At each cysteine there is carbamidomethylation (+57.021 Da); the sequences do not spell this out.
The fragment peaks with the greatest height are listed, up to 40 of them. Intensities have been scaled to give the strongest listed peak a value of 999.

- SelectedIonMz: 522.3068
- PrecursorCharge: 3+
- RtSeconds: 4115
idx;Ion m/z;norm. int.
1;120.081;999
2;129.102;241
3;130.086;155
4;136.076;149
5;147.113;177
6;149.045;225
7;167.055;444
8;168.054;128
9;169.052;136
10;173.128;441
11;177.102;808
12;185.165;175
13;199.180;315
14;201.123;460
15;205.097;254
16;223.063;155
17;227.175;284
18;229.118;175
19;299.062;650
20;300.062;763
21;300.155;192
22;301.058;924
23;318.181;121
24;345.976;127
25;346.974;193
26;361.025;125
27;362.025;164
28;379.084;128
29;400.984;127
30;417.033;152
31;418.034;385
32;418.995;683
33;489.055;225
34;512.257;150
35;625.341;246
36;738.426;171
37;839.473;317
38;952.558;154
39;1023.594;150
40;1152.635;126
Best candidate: ISIVEALTLLNNHK
ID confidence: 99%
PTMs: none
Molecular formula: C70H121N19O21
Precursor mass error: +0.1 ppm
Cleavages seen: 9 of 13
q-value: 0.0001
Taxon: Homo sapiens
Neutral mass: 1563.899 Da
Explained peaks: {"129.102": "y1-H2O", "130.086": "y1-NH3", "147.113": "y1", "173.128": "a2", "201.123": "b2", "300.155": "VEA internal", "512.257": "y4", "625.341": "y5", "738.426": "y6", "839.473": "y7", "952.558": "y8", "1023.594": "y9", "1152.635": "y10"}

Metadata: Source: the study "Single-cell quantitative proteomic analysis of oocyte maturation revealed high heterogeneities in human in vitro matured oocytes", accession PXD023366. Taxonomy: Homo sapiens. Sample conditions: material: oocyte (single cell); time: metaphase II; treatment: in vitro maturation. Digestion was done with trypsin. The peptide ions were fragmented by HCD; the mass spectrometer was Q Exactive HF.